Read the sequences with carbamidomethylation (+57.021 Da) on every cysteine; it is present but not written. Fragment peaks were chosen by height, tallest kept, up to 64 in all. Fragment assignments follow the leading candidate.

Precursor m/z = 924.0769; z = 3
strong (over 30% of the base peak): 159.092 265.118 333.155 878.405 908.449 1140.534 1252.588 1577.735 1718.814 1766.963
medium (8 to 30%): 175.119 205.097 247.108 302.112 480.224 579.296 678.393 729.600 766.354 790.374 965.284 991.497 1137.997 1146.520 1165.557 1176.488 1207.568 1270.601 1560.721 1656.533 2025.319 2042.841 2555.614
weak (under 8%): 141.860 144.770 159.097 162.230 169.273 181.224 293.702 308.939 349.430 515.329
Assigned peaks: 175.119 y1 +R, 515.329 y4 +QLV, 678.393 y5 +Y, 908.449 y7 +DD, 1207.568 y10 +GNQ, 1577.735 y13 +PSW, 1146.520 y19++, 1560.721 y13-NH3, 1137.997 y19-NH3++, 265.118 a2, 302.112 int(WD), 159.092 W immonium
Likeliest peptide: EYWDYEAHVPSWGNQDDYQLVR
Confidence: 0.90
Modified residues: none | Elemental formula: C126H168N32O40 | Precursor error: -0.2 ppm | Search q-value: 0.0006 | Protein: Casein kinase II subunit alpha' (Csnk2a2, O54833) | Location: 23-44 | Neutral mass: 2769.209 Da | Stretches of unproven order: E1-W3, D4-V9, P10-W12, G13-Q15, Q19-V21

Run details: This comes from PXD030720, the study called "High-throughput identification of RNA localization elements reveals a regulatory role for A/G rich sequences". Sample source (organism): Mus musculus. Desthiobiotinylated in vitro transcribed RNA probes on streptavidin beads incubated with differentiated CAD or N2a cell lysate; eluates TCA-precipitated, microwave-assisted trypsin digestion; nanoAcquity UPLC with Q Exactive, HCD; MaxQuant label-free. Proteolysis was carried out with trypsin. Note that the instrument was Q Exactive HF. Fragment peaks have been charge-reduced to 1+ wherever their charge could be determined.